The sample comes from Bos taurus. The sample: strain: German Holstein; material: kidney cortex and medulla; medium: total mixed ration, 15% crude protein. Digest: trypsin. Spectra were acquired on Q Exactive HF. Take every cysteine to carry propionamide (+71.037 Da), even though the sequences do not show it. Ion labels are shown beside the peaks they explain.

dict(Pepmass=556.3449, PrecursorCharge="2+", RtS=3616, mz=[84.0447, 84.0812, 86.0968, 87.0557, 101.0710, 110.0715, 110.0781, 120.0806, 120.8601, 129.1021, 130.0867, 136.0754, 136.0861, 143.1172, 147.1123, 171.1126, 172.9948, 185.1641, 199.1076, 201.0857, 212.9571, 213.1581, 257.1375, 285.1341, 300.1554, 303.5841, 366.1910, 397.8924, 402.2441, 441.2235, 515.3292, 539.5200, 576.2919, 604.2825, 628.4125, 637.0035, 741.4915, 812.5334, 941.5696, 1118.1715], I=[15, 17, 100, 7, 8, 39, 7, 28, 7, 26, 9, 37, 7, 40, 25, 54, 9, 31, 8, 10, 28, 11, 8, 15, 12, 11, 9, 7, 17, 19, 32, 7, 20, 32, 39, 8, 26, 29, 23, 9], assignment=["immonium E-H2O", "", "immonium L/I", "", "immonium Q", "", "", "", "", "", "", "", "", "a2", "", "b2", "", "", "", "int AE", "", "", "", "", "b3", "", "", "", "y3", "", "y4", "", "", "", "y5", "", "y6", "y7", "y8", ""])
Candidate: VAEALILQVR
Match confidence: 0.99
Next best: none
Modified residues: none | Molecular formula: C50H90N14O14 | Calculated monoisotopic mass: 1110.6761 Da | Precursor mass error: -0.8 ppm | Intensity explained: 48% | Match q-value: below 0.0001 | Source protein: Non-homologous end-joining factor 1 (NHEJ1, A0AAA9SB29) | Residues: 105-114 | Species: Bos taurus | Observed mass: 1110.675 Da | Residues whose order the peaks leave open: V1-A2, Q8-R10